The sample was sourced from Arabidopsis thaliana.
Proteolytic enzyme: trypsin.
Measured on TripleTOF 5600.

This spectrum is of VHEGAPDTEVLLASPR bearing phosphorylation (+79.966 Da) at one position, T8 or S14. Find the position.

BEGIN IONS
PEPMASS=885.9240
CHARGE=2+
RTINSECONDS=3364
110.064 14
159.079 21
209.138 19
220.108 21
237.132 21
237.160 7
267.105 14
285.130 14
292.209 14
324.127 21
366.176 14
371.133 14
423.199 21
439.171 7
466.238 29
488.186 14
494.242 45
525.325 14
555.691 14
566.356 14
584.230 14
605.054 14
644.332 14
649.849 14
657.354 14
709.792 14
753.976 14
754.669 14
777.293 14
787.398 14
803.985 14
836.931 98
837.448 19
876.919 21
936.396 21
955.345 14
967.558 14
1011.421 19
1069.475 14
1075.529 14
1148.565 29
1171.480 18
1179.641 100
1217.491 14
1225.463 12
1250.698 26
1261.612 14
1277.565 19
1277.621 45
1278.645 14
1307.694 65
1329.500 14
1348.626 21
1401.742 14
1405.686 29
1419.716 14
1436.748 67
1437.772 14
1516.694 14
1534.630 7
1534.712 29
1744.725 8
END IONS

The answer is S14, corresponding to VHEGAPDTEVLLAS(ph)PR. On the basis of y3 at 439.171, b9 at 936.396 and b11 at 1148.565, the site that fits is S14, not T8.

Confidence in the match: high
Ions assigned:
- 209.138: a2
- 237.132: b2
- 366.176: b3
- 423.199: b4
- 439.171: y3
- 466.238: a5
- 494.242: b5
- 787.398: y15-H3PO4(2+)
- 836.931: prec-H3PO4(2+)
- 876.919: prec-H2O(2+)
- 936.396: b9
- 967.558: y9-H3PO4
- 1148.565: b11
- 1179.641: y11-H3PO4
- 1250.698: y12-H3PO4
- 1277.621: y11
- 1307.694: y13-H3PO4
- 1348.626: y12
- 1405.686: y13
- 1436.748: y14-H3PO4
- 1516.694: y14-H2O
- 1534.712: y14